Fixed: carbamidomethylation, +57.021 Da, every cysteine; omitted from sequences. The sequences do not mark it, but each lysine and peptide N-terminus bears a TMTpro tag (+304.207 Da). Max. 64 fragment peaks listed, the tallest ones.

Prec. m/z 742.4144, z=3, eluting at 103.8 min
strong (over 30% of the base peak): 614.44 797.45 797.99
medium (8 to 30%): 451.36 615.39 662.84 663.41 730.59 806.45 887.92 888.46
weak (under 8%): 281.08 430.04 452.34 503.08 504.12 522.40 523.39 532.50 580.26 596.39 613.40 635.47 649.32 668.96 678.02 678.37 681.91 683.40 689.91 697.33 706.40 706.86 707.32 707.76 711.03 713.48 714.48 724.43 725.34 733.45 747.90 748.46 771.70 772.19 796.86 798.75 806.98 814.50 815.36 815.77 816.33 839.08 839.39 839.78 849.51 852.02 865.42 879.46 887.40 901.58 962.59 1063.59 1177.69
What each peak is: y1 = 451.36, y2 = 614.44, y3 = 713.48, y4 = 814.50, y5 = 901.58, b9++ = 662.84, b10++ = 706.40, b12++ = 806.45, b13++ = 887.92, b11-H2O++ = 747.90, b12-H2O++ or y4-NH3 = 797.45, y1 isotope = 452.34, y2 isotope = 615.39, y3 isotope = 714.48
Call: WLGGMLTNFSTVYK
Est. probability: 99%
Modifications: only the fixed ones; Error: +0.1 ppm; Backbone bonds with an ion: 5 of 13; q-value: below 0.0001; Protein's organism: Streptomyces formicae; Neutral mass: 2224.221 Da; Order taken from the database: W1-F9

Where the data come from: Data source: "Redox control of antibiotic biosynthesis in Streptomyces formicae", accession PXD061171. Sample source (organism): Streptomyces formicae. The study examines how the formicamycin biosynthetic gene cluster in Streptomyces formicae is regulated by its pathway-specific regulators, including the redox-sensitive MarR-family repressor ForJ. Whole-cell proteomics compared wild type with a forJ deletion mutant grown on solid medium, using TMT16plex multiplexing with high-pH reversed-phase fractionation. Experimental condition: material: whole-cell biomass; medium: SFM agar; time: 5 days growth. Proteins were subjected to digestion with trypsin. Tandem mass spectra were obtained on Orbitrap Eclipse by means of CID fragmentation. MS2 resolution: low (0.5 m/z tolerance).